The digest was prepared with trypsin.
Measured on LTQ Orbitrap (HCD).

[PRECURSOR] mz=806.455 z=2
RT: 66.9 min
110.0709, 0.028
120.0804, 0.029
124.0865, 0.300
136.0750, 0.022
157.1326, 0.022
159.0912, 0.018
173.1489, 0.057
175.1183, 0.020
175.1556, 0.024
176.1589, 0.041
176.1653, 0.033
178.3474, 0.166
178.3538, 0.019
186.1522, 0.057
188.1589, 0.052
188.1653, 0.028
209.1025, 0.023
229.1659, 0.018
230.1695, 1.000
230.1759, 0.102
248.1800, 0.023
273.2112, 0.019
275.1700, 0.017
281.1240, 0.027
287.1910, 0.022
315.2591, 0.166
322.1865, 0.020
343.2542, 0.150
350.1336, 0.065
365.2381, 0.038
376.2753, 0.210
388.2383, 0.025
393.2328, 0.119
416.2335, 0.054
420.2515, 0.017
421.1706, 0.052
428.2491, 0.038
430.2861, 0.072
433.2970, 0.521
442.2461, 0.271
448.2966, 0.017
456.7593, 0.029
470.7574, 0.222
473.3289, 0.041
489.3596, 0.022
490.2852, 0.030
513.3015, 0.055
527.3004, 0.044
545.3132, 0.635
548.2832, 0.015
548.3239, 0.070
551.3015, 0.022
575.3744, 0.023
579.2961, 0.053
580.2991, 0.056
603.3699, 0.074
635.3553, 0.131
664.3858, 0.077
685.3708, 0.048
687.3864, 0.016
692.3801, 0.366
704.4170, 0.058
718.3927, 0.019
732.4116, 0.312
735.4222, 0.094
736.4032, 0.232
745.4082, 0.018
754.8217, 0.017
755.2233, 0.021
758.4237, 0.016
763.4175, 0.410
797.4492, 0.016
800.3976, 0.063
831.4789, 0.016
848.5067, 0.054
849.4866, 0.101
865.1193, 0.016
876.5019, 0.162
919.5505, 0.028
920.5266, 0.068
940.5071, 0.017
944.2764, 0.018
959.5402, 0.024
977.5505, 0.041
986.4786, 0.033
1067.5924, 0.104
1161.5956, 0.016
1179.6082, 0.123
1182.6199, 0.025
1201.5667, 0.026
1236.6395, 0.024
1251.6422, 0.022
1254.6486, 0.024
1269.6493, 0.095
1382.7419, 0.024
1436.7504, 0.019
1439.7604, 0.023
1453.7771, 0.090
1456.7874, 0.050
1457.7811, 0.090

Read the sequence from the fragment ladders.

A precursor at m/z 806.455 with charge 2+ means a neutral mass of 1610.895 Da.

From the C-terminus, the y series, with water plus one proton (19.018) as its origin:
y1 376.2753: +357.2575 = K(+229.16)
y2 433.2970: +57.0217 = G
y3 548.3239: +115.0269 = D
y4 635.3553: +87.0314 = S
y5 736.4032: +101.0479 = T
y6 849.4866: +113.0834 = L/I
y7 920.5266: +71.0400 = A
y8 1067.5924: +147.0658 = F
y9 1182.6199: +115.0275 = D
y10 1269.6493: +87.0294 = S
What remains between the final y ion and the whole peptide (MH+)? 342.25 = L/I with the terminal +229.16

Beginning at a proton (1.007), read the b ions from the N-terminus:
b1 343.2542: +342.2469 = L/I with the terminal +229.16
b2 430.2861: +87.0319 = S
b3 545.3132: +115.0271 = D
b4 692.3801: +147.0669 = F
b5 763.4175: +71.0374 = A
b6 876.5019: +113.0844 = L/I
b7 977.5505: +101.0486 = T
b9 1179.6082: +202.0577 = possibly A + M, or D + S (order not shown)
b10 1236.6395: +57.0313 = G
Beyond the last b ion, up to the whole peptide (MH+, less water): 357.25 = K(+229.16)

With a calculated mass of 1610.892 Da, [TMT6plex]-ISDFAITSDGK[TMT6plex] is the matched peptide. The steps do not tell L from I, so the letters chosen there are not shown by the ladders.

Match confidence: confident, 99%
Labelled peaks: 120.0804 is imm(F), 230.1695 is tag ion, 315.2591 is a1+, 343.2542 is b1+, 350.1336 is int(SDF), 376.2753 is y1+, 421.1706 is int(SDFA), 430.2861 is b2+, 433.2970 is y2+, 527.3004 is b3-H2O+, 545.3132 is b3+, 548.3239 is y3+, 635.3553 is y4+, 664.3858 is a4+, 692.3801 is b4+, 718.3927 is y5-H2O+, 735.4222 is a5+, 736.4032 is y5+, 745.4082 is b5-H2O+, 763.4175 is b5+, 797.4492 is precursor-H2O++, 831.4789 is y6-H2O+, 848.5067 is a6+, 849.4866 is y6+, 876.5019 is b6+, 920.5266 is y7+, 959.5402 is b7-H2O+, 977.5505 is b7+, 1067.5924 is y8+, 1161.5956 is b9-H2O+, 1179.6082 is b9+, 1182.6199 is y9+, 1236.6395 is b10+, 1251.6422 is y10-H2O+, 1269.6493 is y10+